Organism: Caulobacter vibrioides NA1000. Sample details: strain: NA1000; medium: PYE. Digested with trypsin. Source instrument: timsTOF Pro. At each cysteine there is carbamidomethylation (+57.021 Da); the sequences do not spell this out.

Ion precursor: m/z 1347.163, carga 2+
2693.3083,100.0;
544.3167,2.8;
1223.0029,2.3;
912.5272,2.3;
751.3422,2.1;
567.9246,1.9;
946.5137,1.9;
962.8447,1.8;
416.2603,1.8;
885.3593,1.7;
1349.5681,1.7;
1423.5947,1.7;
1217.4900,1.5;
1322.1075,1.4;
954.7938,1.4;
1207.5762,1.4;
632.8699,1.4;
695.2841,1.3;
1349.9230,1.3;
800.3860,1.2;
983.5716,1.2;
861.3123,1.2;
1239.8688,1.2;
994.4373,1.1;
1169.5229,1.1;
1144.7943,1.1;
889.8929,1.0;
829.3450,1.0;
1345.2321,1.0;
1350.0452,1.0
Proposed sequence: YVADNADEIGTQYGNVAPATVGAIQR (prob. 0.60)
Explained peaks: {"2693.3083": "prec", "544.3167": "y(5)", "912.5272": "y(9)", "416.2603": "y(3)", "1423.5947": "b(13)-NH3", "1207.5762": "y(24)-NH3 2+", "983.5716": "y(10)", "861.3123": "b(8)-NH3"}